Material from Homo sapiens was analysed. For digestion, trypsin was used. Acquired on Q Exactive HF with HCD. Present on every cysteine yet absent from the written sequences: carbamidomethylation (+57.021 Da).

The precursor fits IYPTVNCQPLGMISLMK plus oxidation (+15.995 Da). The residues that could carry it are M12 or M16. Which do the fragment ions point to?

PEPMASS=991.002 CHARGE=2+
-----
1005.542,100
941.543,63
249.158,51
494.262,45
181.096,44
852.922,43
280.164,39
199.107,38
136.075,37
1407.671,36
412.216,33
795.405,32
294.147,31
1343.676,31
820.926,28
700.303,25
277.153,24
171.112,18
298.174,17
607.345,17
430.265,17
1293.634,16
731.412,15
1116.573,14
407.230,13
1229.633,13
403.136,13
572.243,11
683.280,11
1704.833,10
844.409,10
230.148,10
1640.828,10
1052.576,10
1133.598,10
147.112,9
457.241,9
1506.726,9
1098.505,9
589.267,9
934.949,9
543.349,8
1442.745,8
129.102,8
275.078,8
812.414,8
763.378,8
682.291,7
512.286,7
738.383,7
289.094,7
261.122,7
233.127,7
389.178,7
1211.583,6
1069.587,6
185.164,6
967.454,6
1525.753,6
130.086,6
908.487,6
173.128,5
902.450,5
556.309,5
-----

The ion evidence from y2 at 294.147, y4 at 494.262 and y5 at 607.345 matches a modified M16 and not a modification on M12. It is on M16, making the peptide IYPTVNCQPLGMISLM[Oxidation]K.

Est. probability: 99%
Fragment assignments: 147.11 (y1), 294.15 (y2), 407.23 (y3), 494.26 (y4), 607.35 (y5), 738.38 (y6), 795.41 (y7), 908.49 (y8), 1005.54 (y9), 1133.60 (y10), 1293.63 (y11), 1407.67 (y12), 1506.73 (y13), 1704.83 (y15), 852.92 (y15++), 277.15 (b2), 129.10 (y1-H2O), 130.09 (y1-NH3), 230.15 (y2-CH4SO), 430.27 (y4-CH4SO), 543.35 (y5-CH4SO), 731.41 (y7-CH4SO), 941.54 (y9-CH4SO), 1116.57 (y10-NH3), 1229.63 (y11-CH4SO), 1343.68 (y12-CH4SO), 1442.75 (y13-CH4SO), 820.93 (y15-CH4SO++), 844.41 (y15-NH3++), 457.24 (b4-H2O), 556.31 (b5-H2O), 249.16 (a2), 171.11 (int LG), 181.10 (int PT-H2O), 199.11 (int PT), 233.13 (int YP-CO), 261.12 (int YP), 275.08 (int NC), 280.16 (int PTV-H2O), 289.09 (int CQ), 298.17 (int PTV), 403.14 (int NCQ), 412.22 (int PTVN), 512.29 (int PLGMI), 572.24 (int PTVNC), 700.30 (int PTVNCQ), 136.08 (immonium Y)